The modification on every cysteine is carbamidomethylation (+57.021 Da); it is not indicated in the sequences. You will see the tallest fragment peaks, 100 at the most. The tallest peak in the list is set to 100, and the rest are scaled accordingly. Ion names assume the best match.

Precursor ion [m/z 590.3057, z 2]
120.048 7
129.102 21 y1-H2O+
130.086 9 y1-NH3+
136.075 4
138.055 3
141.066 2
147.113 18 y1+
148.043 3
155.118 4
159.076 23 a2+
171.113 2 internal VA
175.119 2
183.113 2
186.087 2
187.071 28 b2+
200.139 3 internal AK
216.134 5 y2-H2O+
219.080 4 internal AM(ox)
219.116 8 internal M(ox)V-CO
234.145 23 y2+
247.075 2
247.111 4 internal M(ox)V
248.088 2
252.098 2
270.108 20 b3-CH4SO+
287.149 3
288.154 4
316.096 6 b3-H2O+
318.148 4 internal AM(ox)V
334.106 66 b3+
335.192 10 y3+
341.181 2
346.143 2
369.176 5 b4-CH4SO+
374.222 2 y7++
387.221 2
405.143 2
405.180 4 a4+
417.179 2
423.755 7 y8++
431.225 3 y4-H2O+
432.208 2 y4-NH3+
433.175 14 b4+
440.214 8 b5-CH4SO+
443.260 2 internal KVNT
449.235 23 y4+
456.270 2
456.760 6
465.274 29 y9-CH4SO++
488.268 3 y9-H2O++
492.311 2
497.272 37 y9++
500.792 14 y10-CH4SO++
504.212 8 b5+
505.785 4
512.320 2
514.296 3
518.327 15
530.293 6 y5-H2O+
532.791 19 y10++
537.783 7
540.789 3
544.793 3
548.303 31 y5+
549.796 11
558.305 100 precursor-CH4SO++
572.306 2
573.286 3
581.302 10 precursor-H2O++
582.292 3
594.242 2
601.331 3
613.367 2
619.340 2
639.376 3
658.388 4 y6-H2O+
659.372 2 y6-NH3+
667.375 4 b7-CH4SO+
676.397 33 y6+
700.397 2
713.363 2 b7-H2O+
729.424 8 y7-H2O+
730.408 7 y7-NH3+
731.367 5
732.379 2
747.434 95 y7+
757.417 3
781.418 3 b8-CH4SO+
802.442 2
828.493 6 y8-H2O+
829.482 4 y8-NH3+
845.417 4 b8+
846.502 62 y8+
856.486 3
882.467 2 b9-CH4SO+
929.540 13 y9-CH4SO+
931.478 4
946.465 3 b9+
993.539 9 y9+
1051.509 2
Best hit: DAM(ox)VAKVNTSK
Certainty: 99%
PTMs: oxidation on M3
Calculated mass: 1178.5965 Da
Error: +0.3 ppm
Share of listed intensity explained: 85%
Bond coverage: 10 of 10
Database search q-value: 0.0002
Protein match: Adenylate kinase isoenzyme 1 (AK1, P00568)
Residues: 78-88
Observed mass: 1178.597 Da
Order taken from the database: none

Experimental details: organism=Homo sapiens. Recorded for this sample: material: right atrium biopsy; clinical group: mitral valve regurgitation; fraction: 7. enzyme=trypsin. Instrument used: Q Exactive. Fragmentation used: HCD.